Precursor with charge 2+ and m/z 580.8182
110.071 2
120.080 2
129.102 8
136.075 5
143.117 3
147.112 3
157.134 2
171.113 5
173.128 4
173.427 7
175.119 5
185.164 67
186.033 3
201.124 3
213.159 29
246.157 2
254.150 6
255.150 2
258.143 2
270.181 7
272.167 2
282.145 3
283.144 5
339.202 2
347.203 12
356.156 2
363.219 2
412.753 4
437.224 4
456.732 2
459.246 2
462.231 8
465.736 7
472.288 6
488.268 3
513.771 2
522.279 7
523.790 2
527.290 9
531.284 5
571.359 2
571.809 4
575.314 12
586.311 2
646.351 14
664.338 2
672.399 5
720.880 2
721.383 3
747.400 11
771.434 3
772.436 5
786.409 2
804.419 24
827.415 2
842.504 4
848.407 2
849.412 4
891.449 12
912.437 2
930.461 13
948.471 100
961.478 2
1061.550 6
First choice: VLGSGTALDTAR
Reliability: high, 99%
Modifications: none | Chemical formula: C48H85N15O18 | Theoretical neutral mass: 1159.6197 Da | Precursor error: +1.8 ppm | Neutral mass: 1159.622 Da | Order not fixed by the main ion series: none
Annotation: 948.471 [y10+], 185.164 [a2+], 213.159 [b2+], 804.419 [y8+], 646.351 [y6+], 930.461 [y10-H2O+], 575.314 [y5+], 891.449 [y9+], 347.203 [y3+], 747.400 [y7+], 462.231 [y4+], 465.736 [y10-H2O++], 270.181 [b3+], 522.279 [y11-H2O++], 1061.550 [y11+], 175.119 [y1+], 171.113 [internal-LG], 531.284 [y11++], 571.809 [prec-H2O++], 437.224 [y9-H2O++], 143.117 [internal-LG-CO], 246.157 [y2+], 258.143 [internal-LGS], 339.202 [b4-H2O+], 786.409 [y8-H2O+]

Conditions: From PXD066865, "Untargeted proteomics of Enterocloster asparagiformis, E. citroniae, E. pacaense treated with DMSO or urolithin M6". Experimental condition: material: cell lysate; treatment: vehicle (DMSO); time: 4 h. Proteins were proteolysed with trypsin. MS instrument: Orbitrap Fusion.